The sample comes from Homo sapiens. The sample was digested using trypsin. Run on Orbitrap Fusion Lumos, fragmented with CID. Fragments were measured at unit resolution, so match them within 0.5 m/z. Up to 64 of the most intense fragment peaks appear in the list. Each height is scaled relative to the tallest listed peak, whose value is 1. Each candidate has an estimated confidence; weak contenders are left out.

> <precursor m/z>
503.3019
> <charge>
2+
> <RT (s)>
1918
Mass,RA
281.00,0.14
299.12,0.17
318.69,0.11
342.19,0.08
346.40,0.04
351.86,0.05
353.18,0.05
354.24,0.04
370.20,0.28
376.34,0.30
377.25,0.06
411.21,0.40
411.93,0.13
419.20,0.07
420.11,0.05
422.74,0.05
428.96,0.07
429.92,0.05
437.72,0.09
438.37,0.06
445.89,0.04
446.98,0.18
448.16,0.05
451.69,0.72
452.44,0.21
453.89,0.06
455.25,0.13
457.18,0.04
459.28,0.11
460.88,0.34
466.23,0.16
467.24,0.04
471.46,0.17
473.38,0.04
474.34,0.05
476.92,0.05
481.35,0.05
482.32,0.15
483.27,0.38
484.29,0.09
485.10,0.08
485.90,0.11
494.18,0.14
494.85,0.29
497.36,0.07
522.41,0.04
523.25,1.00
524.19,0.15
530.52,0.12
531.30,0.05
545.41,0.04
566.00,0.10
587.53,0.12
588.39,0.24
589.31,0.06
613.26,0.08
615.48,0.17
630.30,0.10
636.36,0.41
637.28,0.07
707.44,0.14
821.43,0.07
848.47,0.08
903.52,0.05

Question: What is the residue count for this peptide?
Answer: The peptide is 7 residues long.

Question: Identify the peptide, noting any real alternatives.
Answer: IANAIM(+15.99)K(+229.16) [99%]

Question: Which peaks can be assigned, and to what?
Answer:
y1: 376.34
y2: 523.25
y3: 636.36
y4: 707.44
y5: 821.43
y5²⁺: 411.21
y6²⁺: 446.98
b3: 299.12
b4: 370.20
b5: 483.27
b6: 630.30
b4-NH3: 353.18
b5-NH3: 466.23
b6-NH3: 613.26
a4: 342.19
a5: 455.25
prec-H2O²⁺: 494.18
y1 isotope: 377.25
b5-NH3 isotope: 467.24
b5 isotope: 484.29
y2 isotope: 524.19
y3 isotope: 637.28

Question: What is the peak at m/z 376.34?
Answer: Identity of m/z 376.34: y1 - the last residue (K), charge 1+.

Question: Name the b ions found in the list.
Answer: b3, b4, b5 and b6.